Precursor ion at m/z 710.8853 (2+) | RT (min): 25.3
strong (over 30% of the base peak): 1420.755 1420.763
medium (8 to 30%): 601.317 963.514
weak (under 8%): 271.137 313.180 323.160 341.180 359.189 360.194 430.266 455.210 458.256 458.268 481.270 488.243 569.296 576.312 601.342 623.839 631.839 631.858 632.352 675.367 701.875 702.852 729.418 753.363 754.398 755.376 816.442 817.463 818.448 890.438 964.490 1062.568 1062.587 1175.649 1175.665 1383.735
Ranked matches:
#1 ASSIVFSKPEVEK | confident
Modified residues: none
Molecular formula: C64H105N15O21
Theoretical neutral mass: 1419.7609 Da
Precursor error: -3.4 ppm
Intensity explained: 56%
Bond coverage: 8 of 12
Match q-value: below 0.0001
Protein's organism: Caulobacter vibrioides
Fragment assignments: 1420.763 -> prec; 963.514 -> y8; 601.317 -> y5; 1062.587 -> y9; 816.442 -> y7; 1175.665 -> y10; 458.256 -> b5; 631.858 -> y11²⁺; 341.180 -> b4-H2O; 729.418 -> y6; 430.266 -> a5; 675.367 -> y12²⁺; 359.189 -> b4; 701.875 -> prec-H2O²⁺; 455.210 -> PEVE internal

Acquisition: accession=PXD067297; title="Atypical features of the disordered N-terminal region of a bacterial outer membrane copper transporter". Derived from Caulobacter vibrioides NA1000. Digestion protease: trypsin. The instrument in this experiment was timsTOF Pro.